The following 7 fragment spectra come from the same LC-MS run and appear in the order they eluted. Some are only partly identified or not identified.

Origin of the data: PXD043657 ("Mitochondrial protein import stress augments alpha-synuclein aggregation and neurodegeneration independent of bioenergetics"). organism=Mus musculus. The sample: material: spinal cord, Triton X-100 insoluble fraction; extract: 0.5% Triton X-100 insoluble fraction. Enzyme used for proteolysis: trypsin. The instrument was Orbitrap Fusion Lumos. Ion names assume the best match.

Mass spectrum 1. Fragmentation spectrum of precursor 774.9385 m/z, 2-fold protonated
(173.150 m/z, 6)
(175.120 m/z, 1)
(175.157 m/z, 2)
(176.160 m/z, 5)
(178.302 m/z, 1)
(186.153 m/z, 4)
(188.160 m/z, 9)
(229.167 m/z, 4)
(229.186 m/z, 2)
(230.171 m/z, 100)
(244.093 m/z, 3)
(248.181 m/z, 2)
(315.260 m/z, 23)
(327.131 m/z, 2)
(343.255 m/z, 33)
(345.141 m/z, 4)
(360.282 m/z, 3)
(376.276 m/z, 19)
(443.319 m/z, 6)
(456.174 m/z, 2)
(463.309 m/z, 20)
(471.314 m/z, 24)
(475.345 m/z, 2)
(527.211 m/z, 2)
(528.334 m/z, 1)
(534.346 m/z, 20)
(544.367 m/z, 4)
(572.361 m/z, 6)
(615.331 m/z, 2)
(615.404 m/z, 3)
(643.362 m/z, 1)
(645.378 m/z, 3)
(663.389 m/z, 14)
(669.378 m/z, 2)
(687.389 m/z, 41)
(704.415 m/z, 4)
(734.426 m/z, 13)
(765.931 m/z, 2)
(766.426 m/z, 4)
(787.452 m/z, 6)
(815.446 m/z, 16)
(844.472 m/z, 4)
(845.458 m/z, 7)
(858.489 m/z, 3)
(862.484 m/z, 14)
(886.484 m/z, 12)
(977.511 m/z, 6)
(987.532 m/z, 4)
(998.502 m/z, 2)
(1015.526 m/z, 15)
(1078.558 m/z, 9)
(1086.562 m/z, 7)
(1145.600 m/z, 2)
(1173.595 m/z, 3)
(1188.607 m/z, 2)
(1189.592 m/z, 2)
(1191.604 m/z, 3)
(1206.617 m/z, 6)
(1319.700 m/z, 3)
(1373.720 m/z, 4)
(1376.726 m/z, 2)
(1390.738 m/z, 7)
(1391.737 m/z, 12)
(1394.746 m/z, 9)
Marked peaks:
- 230.171: whole tag
- 687.389: b4
- 343.255: b1
- 471.314: b2
- 315.260: a1
- 534.346: y3
- 463.309: y2
- 376.276: y1
- 815.446: b5
- 1015.526: b7
- 862.484: y6
- 663.389: y4
- 734.426: y5
- 886.484: b6
- 1078.558: y8
- 845.458: y6-NH3
- 1086.562: b8
- 1206.617: y9
- 977.511: y7
- 443.319: a2
- 787.452: a5
- 572.361: b3
- 544.367: a3
- 987.532: a7
- 345.141: internal QTD
- 766.426: precursor-NH3++
- 844.472: y6-H2O
- 645.378: y4-H2O
- 1173.595: b9
- 858.489: a6
- 244.093: internal DQ
- 327.131: internal QTD-H2O
- 1189.592: y9-NH3
- 765.931: precursor-H2O++
- 669.378: b4-H2O
- 1145.600: a9
- 1188.607: y9-H2O
- 998.502: b7-NH3
Top candidate: [TMT6plex]-LQTDQAEASK[TMT6plex]
Posterior probability: 0.99

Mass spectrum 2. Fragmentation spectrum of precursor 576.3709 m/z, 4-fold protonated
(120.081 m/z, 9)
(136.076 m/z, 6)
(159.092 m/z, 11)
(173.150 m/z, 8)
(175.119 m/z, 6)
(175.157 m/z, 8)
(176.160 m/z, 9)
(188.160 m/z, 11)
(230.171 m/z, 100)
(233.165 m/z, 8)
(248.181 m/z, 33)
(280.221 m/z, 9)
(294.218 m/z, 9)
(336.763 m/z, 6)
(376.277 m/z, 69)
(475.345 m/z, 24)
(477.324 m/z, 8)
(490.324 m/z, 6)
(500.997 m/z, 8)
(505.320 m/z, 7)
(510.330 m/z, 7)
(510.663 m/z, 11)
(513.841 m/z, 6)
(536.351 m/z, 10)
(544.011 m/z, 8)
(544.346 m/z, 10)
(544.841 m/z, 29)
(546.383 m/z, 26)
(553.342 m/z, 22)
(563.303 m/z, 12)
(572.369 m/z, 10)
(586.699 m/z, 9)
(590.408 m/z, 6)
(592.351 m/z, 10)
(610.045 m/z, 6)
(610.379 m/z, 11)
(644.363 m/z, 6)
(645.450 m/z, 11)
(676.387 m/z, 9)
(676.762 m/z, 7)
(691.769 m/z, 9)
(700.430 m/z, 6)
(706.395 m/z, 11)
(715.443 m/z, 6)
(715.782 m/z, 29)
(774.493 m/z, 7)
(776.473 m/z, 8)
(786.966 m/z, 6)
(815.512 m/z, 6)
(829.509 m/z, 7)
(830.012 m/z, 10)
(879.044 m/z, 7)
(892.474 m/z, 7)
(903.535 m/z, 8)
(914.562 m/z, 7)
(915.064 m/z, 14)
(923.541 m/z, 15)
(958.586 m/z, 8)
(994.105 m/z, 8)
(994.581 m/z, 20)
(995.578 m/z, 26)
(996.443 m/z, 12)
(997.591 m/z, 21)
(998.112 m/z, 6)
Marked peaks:
- 230.171: whole tag
- 376.277: y1
- 546.383: y3
- 475.345: y2
- 553.342: b8+++
- 645.450: y4
- 510.663: b7+++ isotope
- 610.379: b10+++ isotope
- 830.012: b8++ isotope
- 294.218: b1++
- 903.535: y6
- 774.493: y5
- 829.509: b8++
- 510.330: b7+++
- 914.562: b10++
- 879.044: b9++
- 610.045: b10+++
- 700.430: y9-NH3++
Top candidate: [TMT6plex]-K[TMT6plex]IE[Carbamidomethyl]GK[TMT6plex]VEEVAVK[TMT6plex]
Posterior probability: 0.65
Next best: [TMT6plex]-K[TMT6plex]IEGK[TMT6plex]VE[Carbamidomethyl]EVAVK[TMT6plex] (confidence 0.05)
The doubt is over which residue is modified.

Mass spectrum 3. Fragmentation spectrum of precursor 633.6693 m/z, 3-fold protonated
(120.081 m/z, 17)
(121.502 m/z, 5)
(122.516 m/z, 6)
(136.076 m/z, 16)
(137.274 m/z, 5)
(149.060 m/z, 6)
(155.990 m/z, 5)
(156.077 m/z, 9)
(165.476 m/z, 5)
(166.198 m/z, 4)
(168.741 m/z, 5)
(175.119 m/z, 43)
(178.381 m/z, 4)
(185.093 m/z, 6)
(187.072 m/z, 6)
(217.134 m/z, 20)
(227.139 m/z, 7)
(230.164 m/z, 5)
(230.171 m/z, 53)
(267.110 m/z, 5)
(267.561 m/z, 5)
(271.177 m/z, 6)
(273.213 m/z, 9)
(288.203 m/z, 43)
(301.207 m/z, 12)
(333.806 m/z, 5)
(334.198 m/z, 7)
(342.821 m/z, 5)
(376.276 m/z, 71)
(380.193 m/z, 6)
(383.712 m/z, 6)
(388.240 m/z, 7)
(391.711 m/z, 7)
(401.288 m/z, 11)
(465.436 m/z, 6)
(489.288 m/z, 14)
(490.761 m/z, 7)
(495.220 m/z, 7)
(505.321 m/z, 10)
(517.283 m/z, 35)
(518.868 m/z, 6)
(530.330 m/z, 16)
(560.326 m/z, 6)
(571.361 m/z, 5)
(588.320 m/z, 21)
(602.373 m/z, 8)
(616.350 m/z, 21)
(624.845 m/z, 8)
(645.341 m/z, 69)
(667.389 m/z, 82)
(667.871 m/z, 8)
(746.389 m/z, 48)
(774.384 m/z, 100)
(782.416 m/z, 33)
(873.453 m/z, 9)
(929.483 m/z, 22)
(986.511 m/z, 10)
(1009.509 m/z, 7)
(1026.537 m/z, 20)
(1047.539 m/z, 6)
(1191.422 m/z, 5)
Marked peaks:
- 774.384: b6
- 667.389: y5
- 645.341: b5
- 230.171: whole tag
- 746.389: a6
- 288.203: y2
- 175.119: y1
- 517.283: b3
- 782.416: y6
- 929.483: y7
- 588.320: b4
- 1026.537: y8
- 120.081: imm(F)
- 530.330: y4
- 489.288: a3
- 301.207: b1
- 401.288: y3
- 873.453: b7
- 273.213: a1
- 334.198: y5++
- 391.711: y6++
- 495.220: internal N[Deamidated]HEI
- 1009.509: y8-NH3
- 388.240: b2
- 380.193: internal HEI
- 271.177: y2-NH3
- 560.326: a4
- 187.072: internal GE
- 267.110: internal HE
Top candidate: [TMT6plex]-ASEAGEVPFN[Deamidated]HEILR
Posterior probability: 0.99

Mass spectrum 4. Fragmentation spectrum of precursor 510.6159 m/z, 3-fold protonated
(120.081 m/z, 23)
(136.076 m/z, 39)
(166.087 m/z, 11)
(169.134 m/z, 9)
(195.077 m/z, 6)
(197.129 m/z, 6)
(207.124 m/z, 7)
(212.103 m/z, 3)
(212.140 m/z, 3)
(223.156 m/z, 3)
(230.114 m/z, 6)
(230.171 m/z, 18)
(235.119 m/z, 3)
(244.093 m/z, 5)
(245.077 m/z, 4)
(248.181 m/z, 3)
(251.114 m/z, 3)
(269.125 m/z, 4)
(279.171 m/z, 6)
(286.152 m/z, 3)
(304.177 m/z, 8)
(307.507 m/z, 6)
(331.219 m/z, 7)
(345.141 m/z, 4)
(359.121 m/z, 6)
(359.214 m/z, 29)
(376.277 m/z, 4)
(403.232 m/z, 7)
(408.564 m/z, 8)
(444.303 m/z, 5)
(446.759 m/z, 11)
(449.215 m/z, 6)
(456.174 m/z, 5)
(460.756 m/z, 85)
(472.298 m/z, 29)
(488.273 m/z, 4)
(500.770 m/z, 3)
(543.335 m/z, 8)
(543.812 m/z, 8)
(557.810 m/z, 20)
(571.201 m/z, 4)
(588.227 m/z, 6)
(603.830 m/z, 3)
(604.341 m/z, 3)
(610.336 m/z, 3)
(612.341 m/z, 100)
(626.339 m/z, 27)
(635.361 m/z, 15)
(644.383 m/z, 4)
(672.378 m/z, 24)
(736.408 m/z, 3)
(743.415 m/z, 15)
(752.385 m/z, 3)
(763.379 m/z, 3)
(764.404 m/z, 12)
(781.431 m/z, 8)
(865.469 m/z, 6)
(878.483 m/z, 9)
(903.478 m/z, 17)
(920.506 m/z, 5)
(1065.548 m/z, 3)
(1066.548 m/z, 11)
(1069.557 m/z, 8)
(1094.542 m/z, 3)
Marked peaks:
- 460.756: b5++
- 136.076: imm(Y)
- 472.298: b2
- 359.214: b1
- 626.339: b8++
- 120.081: imm(F)
- 557.810: b7++
- 230.171: whole tag
- 903.478: b5-NH3
- 635.361: b3
- 764.404: b4
- 166.087: y1
- 331.219: a1
- 207.124: internal PH-CO
- 279.171: y2
- 449.215: internal YER
- 444.303: a2
- 920.506: b5
- 488.273: internal RPPH
- 500.770: b6-NH3++
- 235.119: internal PH
- 286.152: internal ER
- 736.408: a4
- 610.336: y5
Top candidate: [TMT6plex]-ELYERPPHLF
Posterior probability: 0.99

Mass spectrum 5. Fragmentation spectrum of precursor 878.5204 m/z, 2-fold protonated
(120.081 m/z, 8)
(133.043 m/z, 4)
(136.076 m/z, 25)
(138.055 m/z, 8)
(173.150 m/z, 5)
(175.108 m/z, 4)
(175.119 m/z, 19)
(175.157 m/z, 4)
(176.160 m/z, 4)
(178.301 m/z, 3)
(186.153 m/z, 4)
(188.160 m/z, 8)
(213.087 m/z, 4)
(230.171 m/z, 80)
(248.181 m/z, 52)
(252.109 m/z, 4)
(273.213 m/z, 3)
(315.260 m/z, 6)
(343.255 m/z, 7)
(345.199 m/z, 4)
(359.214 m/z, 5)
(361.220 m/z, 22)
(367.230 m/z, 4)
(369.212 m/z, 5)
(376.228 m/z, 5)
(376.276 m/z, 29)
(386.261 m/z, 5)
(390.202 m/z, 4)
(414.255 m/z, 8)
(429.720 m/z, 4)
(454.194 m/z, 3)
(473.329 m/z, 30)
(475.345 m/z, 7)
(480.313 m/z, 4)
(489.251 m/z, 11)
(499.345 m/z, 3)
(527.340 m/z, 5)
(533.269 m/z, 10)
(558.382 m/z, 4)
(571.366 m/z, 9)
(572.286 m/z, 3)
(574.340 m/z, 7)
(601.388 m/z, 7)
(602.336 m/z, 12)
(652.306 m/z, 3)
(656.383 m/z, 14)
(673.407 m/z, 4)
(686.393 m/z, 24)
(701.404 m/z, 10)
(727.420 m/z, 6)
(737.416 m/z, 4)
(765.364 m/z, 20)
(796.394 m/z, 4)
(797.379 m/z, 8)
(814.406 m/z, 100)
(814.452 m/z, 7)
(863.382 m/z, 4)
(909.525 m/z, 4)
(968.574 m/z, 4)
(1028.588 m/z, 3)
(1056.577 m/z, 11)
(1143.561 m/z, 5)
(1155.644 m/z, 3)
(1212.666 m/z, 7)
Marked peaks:
- 230.171: whole tag
- 473.329: y2
- 376.276: y1
- 656.383: b4
- 1056.577: b8
- 414.255: b2
- 601.388: y4
- 1212.666: b10
- 814.452: b6
- 727.420: b5
- 386.261: a2
- 527.340: b3
- 909.525: b7-H2O
- 499.345: a3
- 1028.588: a8
- 1155.644: b9
Top candidate: [TMT6plex]-PSLEASLEVGAPK[TMT6plex]
Posterior probability: 0.99

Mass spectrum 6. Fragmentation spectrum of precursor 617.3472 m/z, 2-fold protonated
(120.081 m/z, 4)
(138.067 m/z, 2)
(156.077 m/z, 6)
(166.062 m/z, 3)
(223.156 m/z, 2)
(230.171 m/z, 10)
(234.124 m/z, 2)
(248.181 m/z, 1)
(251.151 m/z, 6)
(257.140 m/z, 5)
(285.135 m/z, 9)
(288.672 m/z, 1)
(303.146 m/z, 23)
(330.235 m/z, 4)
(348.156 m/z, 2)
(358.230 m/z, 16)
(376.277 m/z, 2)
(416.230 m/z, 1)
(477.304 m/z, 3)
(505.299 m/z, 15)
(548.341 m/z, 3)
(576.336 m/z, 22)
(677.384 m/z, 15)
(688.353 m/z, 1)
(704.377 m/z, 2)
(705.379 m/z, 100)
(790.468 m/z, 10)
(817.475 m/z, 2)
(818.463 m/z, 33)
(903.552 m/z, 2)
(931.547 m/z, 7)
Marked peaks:
- 705.379: b4
- 818.463: b5
- 303.146: y2
- 576.336: b3
- 358.230: b1
- 505.299: b2
- 677.384: a4
- 230.171: whole tag
- 790.468: a5
- 285.135: y2-H2O
- 931.547: b6
- 251.151: internal LH
- 330.235: a1
- 120.081: imm(F)
- 477.304: a2
- 548.341: a3
- 223.156: internal LH-CO
- 903.552: a6
- 348.156: internal FAE
- 688.353: b4-NH3
- 416.230: y3
Top candidate: [TMT6plex]-QFAEILHF
Posterior probability: 0.99

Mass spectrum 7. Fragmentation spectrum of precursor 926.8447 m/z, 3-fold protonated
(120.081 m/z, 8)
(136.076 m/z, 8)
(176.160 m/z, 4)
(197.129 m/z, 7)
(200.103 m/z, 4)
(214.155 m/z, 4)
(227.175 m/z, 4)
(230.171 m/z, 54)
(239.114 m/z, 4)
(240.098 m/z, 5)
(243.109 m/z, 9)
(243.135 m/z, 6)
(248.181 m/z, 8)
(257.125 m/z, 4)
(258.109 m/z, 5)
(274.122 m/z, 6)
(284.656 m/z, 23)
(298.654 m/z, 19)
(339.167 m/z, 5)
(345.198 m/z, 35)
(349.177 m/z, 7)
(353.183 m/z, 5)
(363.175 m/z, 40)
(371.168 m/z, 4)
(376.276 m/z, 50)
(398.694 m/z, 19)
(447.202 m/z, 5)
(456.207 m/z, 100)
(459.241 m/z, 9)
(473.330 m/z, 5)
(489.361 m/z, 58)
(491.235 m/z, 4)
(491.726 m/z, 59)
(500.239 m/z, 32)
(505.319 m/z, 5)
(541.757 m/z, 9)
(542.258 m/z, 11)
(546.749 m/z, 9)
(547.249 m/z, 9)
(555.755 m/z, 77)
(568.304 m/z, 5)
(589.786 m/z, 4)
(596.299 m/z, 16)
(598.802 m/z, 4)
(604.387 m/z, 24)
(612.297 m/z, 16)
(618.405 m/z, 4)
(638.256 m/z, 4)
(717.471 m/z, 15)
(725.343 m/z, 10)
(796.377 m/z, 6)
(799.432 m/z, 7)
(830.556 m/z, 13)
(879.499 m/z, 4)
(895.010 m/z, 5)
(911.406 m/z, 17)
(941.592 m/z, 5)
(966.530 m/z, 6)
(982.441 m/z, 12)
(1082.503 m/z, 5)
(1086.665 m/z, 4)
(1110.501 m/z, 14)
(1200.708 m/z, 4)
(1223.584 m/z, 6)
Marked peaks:
- 456.207: b7++
- 555.755: b9++
- 491.726: b8++
- 489.361: y2
- 230.171: whole tag
- 376.276: y1
- 363.175: b5++
- 345.198: b1
- 604.387: y3
- 298.654: b4++
- 398.694: b6++
- 911.406: b7
- 596.299: b4
- 612.297: b10++
- 717.471: y4
- 1110.501: b9
- 830.556: y5
- 982.441: b8
- 725.343: b5
- 243.109: internal NQ
- 459.241: b3
- 547.249: b9-H2O++ isotope
- 546.749: b9-H2O++
- 1223.584: b10
- 243.135: internal LE
- 796.377: b6
- 447.202: b7-H2O++
- 1082.503: a9
- 258.109: internal ADA
- 568.304: a4
- 941.592: y6-NH3
- 257.125: internal QQ
- 1200.708: y8
- 200.103: internal AQ
- 1086.665: y7
- 371.168: internal NQQ
- 227.175: internal IL
Top candidate: [TMT6plex]-N[Deamidated]GGHEADAQILELNQQLLDLK[TMT6plex]
Posterior probability: 0.99